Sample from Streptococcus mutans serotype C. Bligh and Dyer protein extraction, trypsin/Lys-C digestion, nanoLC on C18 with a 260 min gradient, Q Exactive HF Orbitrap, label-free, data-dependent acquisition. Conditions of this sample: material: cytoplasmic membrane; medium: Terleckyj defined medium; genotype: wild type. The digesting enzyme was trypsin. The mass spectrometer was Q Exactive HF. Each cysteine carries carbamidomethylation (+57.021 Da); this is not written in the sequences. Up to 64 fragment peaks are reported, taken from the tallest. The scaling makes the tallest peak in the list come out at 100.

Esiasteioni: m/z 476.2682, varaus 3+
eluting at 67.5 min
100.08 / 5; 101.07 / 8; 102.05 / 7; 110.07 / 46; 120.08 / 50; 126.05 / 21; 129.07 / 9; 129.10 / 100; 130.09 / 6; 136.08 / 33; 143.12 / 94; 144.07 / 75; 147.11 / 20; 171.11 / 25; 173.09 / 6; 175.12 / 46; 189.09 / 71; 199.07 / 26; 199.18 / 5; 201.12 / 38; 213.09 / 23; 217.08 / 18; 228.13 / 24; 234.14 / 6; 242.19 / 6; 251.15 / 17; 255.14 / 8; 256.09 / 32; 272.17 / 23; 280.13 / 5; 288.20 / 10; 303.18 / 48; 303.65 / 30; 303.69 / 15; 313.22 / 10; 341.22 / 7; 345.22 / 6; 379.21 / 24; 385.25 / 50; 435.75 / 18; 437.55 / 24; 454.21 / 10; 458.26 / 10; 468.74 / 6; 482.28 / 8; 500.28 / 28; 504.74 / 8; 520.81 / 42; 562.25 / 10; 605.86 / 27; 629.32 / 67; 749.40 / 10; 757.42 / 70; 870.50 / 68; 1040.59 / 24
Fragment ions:
175.12  y1 +R
272.17  y2 +P
385.25  y3 +I
500.28  y4 +D
629.32  y5 +E
757.42  y6 +K
379.21  y6++
870.50  y7 +L
435.75  y7++
520.81  y9++ +GI
605.86  y11++ +GI
217.08  b2 +DT
255.14  y2-NH3
199.07  b2-H2O
256.09  b3-H2O
189.09  a2
143.12  int GI-CO
171.11  int GI
228.13  int GIG
242.19  int LK
341.22  int GIGI
102.05  immonium E
Ranked matches:
#1 DTGIGILKEDIPR, probability 99%
PTMs: none
Molecular formula: C62H107N17O21
Calculated mass: 1425.7827 Da
Precursor error: +0.0 ppm
Cleavages seen: 9 of 12
Protein: histidine kinase (mbrD, Q8VUG9)
Measured neutral mass: 1425.783 Da
Residues the ladder does not order: D1-T2, G3-I4, G5-I6